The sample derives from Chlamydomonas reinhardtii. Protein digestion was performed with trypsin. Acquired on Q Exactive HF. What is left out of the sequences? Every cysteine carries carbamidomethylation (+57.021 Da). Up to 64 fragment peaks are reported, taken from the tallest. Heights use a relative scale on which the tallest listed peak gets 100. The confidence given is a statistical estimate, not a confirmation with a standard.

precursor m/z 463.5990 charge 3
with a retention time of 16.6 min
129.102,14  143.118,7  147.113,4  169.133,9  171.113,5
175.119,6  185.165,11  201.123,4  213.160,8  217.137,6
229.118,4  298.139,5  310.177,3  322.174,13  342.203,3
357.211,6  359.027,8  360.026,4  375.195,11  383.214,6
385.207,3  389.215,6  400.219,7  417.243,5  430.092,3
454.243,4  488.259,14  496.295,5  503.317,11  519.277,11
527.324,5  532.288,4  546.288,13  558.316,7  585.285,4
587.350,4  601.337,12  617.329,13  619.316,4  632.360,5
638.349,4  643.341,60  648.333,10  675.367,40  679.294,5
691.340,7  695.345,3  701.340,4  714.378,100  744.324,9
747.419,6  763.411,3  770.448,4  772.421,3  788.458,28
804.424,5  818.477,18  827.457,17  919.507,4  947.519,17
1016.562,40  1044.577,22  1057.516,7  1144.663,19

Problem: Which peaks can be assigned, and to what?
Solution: y6 = 675.367; y9 = 1016.562; y7 = 788.458; y10 = 1144.663; y1-H2O = 129.102; b4 = 488.259; b5 = 601.337; y4 = 503.317; internal GDKV = 400.219; a2 = 217.137; y3-H2O = 357.211; y1 = 147.113; y11++ = 638.349; y7-H2O = 770.448; internal DIL = 342.203

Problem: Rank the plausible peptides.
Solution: LMKDILGDKVEK
Estimated probability: 0.99

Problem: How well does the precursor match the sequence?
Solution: m/z calculated: 463.5988. Resulting error: +0.5 ppm.

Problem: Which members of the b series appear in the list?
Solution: b4 and b5.